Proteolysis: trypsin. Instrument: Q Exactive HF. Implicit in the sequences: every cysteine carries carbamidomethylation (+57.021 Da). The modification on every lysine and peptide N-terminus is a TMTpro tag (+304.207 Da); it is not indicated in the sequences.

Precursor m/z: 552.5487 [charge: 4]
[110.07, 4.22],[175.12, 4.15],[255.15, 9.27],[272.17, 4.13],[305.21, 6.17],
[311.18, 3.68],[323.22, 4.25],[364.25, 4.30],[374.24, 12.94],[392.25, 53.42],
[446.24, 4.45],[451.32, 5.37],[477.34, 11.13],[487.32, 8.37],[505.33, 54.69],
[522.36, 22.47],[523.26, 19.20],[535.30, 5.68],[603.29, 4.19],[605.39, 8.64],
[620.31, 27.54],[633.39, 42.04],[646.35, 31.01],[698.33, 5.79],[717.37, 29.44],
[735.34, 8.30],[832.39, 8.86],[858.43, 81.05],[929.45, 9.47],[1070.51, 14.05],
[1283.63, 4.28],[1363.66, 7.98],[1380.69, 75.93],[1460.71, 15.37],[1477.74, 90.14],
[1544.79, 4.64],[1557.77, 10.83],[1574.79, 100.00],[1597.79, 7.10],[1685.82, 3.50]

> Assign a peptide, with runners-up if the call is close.
1. SLQPPPGRPDPDLSSSPR	0.99

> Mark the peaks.
1574.79 y15
1477.74 y14
858.43 y8
1380.69 y13
505.33 b2
392.25 b1
633.39 b3
646.35 y6
620.31 int. PPGRPD
523.26 int. PGRPD
1460.71 y14-NH3
1070.51 y10
477.34 a2
1557.77 y15-NH3
255.15 y2-NH3
605.39 a3
487.32 b2-H2O
1363.66 y13-NH3
305.21 cleaved tag
1544.79 b12-NH3
446.24 y4
364.25 a1
1283.63 y12
175.12 y1
272.17 y2
311.18 int. PGR
1685.82 y16-NH3

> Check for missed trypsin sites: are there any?
It has none.

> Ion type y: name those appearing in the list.
y1, y2, y4, y6, y8, y10, y12, y13, y14 and y15.